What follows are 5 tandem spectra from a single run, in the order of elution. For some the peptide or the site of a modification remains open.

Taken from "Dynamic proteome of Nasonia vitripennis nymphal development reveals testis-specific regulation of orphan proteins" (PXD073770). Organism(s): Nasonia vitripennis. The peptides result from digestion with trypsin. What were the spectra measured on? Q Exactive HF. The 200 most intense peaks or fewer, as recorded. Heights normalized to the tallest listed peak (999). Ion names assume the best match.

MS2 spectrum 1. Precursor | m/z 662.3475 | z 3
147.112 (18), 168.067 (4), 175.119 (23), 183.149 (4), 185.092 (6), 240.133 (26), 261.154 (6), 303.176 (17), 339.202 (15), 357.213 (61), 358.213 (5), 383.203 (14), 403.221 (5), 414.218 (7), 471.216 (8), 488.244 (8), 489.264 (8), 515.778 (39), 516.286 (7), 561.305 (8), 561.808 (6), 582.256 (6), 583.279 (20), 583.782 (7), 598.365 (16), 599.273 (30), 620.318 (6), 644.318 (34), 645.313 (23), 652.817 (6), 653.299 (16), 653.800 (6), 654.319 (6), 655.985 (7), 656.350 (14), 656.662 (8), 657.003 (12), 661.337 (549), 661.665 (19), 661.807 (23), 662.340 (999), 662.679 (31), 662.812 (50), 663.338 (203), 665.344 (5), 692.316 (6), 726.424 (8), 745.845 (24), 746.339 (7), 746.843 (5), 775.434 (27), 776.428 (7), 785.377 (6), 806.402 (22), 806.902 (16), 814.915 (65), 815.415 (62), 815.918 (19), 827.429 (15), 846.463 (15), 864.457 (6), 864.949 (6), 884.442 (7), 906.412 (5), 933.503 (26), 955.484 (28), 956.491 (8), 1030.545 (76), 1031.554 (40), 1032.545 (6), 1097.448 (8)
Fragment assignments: none made
Peptide matches: no reliable match

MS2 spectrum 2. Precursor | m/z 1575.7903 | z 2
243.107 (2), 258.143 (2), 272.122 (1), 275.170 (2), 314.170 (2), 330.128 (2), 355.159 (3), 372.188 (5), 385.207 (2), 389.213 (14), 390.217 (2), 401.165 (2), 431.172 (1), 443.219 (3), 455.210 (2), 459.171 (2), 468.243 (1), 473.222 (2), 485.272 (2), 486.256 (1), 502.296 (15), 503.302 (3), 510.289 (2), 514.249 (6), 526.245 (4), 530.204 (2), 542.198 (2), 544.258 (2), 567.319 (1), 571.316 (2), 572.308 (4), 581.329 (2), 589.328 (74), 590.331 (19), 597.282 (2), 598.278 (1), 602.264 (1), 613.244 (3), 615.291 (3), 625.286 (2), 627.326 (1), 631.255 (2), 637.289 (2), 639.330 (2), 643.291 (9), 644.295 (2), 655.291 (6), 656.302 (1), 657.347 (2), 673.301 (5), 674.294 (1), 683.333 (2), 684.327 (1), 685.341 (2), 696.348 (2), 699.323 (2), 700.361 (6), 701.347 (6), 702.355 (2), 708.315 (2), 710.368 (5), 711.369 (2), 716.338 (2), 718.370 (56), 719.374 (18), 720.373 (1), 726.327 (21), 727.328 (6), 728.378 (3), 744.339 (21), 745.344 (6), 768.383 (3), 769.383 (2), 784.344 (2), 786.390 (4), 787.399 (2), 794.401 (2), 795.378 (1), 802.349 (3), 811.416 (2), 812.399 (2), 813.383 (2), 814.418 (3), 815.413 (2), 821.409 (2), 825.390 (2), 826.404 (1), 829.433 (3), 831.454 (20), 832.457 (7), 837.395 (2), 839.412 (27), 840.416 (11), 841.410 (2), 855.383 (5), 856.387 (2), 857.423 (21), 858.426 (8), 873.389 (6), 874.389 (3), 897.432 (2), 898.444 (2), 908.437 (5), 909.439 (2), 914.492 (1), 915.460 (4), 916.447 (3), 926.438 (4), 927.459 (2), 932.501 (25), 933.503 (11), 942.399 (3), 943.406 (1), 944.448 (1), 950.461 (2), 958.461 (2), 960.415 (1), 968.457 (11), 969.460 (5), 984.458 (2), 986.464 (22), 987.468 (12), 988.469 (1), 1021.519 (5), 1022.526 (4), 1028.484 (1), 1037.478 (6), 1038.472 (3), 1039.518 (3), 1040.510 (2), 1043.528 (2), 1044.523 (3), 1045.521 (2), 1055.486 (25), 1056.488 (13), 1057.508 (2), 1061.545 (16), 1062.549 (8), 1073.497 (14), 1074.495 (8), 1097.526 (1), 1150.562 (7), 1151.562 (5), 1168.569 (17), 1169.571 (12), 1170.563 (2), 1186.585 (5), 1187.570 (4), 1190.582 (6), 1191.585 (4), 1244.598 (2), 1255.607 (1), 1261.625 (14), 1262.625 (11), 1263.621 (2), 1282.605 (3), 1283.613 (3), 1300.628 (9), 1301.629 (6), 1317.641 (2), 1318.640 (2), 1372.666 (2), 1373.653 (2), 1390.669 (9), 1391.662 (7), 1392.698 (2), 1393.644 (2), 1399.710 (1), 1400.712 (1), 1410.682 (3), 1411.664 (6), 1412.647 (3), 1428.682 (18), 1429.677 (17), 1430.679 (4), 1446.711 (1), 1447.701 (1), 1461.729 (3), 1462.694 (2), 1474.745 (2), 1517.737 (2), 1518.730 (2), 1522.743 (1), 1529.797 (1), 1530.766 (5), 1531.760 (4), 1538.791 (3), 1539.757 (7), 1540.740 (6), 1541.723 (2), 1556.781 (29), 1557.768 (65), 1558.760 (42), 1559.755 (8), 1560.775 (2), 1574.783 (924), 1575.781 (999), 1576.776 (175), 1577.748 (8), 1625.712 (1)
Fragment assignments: none made
Peptide matches: no confident match

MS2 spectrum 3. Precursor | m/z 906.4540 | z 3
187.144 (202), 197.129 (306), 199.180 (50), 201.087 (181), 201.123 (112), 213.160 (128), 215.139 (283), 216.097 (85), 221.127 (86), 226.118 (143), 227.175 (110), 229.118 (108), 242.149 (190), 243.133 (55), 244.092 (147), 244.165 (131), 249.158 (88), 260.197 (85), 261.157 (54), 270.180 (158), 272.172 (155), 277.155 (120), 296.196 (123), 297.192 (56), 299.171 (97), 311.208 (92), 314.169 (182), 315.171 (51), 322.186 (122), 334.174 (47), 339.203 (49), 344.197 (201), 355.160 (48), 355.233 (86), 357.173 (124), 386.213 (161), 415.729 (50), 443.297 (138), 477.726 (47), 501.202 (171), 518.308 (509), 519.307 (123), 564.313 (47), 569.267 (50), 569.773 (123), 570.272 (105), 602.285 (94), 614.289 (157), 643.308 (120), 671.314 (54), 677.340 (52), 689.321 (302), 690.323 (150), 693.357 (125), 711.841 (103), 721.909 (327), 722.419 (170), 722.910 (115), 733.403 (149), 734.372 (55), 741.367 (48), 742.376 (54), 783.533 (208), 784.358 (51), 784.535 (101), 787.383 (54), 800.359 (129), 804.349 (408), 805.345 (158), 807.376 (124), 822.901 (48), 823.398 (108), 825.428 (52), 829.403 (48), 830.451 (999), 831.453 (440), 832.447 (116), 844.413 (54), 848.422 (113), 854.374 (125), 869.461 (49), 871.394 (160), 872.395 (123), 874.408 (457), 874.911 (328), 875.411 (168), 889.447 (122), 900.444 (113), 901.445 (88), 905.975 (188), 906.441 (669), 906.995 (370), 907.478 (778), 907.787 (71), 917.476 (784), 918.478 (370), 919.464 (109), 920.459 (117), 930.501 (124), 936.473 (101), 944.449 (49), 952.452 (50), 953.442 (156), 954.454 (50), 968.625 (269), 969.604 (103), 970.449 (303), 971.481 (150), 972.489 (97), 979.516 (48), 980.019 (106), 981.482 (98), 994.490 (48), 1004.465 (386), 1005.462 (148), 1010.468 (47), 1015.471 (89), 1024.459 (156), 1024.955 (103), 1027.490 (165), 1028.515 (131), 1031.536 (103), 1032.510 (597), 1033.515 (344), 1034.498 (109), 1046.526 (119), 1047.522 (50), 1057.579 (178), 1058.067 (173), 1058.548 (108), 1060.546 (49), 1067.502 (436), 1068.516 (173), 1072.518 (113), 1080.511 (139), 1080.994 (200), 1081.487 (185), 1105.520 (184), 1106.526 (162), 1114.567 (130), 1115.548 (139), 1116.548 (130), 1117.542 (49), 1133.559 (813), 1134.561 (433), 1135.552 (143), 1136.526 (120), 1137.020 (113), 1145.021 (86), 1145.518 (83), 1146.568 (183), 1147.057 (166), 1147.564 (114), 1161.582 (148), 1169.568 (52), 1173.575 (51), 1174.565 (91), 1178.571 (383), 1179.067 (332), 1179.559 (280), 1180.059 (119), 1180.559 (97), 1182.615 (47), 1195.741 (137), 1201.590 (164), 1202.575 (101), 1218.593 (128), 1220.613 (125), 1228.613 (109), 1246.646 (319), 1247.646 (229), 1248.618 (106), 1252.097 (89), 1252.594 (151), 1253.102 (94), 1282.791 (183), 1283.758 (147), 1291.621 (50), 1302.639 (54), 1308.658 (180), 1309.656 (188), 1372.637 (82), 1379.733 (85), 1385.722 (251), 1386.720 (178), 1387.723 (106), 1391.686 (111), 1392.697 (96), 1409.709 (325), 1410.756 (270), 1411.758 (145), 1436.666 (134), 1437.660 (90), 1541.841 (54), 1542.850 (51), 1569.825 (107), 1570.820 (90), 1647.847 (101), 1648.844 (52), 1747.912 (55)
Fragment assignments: internal-GPA 226.118 | y2 322.186 | internal-GPAI 339.203 | internal-PVF 344.197 | y7^2+ 415.729 | b4 501.202 | y4 518.308 | y4 M+1 519.307 | b5 614.289 | b6 671.314 | y6 733.403 | b7 800.359 | y7 830.451 | y7 M+1 831.453 | b8-NH3 854.374 | b8 871.394 | b8 M+1 872.395 | p-H2O^3+ 900.444 | y8 917.476 | y8 M+1 918.478 | b9-H2O 952.452 | b9-NH3 953.442 | b9-NH3 M+1 954.454 | b9 970.449 | b10-NH3 1010.468 | y9-NH3 1015.471 | b10 1027.490 | y9 1032.510 | y9 M+1 1033.515 | y10-H2O 1115.548 | y10-H2O M+1 1116.548 | y10-H2O M+2 1117.542 | y10 1133.559 | y10 M+1 1134.561 | b12-NH3 1178.571 | y11-H2O 1228.613 | y11 1246.646 | y11 M+1 1247.646 | b13-NH3 1291.621 | b13 1308.658 | b13 M+1 1309.656 | y12-H2O 1391.686 | y12-H2O M+1 1392.697 | y12 1409.709 | y16 1747.912
Peptide matches:
#1 AWNELGEAVGPAIYLTDSPSQPVFR [near certain, 99%]
Modified residues: none
Protein's organism: Nasonia vitripennis
Apparently also in the isolation window: VAVMGASGGIGQPLSLLLK, charge 2, m/z 906.03; its peaks: y2 260.197 | b3 270.180 | y7 783.533 | b12 1028.515 | y12 1195.741

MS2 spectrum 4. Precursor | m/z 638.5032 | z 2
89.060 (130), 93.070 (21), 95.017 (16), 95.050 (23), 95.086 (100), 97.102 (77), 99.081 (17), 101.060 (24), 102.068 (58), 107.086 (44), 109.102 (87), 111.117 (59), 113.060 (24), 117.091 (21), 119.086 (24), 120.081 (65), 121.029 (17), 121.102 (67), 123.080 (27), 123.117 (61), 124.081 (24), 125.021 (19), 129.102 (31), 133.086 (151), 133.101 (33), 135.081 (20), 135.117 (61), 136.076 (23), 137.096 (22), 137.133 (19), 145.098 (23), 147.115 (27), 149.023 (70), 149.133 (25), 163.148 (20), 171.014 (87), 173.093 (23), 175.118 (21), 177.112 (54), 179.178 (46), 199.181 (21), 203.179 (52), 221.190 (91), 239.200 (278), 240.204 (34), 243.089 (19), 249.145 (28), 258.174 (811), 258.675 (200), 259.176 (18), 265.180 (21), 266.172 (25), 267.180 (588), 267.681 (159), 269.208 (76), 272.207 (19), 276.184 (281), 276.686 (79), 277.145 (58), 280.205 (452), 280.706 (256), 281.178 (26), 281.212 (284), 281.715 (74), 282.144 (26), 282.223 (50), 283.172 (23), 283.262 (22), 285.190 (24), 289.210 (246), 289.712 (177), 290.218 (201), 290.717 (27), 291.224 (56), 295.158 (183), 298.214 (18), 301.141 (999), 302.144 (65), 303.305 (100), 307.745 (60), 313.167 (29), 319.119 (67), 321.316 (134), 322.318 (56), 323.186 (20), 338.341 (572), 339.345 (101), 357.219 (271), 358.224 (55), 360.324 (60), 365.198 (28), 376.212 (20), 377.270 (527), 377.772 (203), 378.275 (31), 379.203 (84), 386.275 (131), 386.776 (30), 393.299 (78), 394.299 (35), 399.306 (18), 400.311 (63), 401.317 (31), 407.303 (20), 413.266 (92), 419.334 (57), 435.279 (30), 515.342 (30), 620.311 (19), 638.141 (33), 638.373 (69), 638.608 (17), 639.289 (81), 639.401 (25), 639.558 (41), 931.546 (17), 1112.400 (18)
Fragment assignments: none made
Peptide matches: unassigned

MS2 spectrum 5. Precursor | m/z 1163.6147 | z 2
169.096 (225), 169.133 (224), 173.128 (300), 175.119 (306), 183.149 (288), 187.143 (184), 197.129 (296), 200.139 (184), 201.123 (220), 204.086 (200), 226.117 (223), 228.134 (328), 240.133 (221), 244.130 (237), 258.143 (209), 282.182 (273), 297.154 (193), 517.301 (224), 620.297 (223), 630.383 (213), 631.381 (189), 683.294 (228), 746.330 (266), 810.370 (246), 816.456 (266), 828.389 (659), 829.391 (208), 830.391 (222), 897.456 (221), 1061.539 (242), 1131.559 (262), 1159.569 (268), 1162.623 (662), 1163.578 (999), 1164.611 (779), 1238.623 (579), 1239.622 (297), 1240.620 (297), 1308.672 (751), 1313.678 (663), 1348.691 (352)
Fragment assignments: none made
Peptide matches: no peptide assigned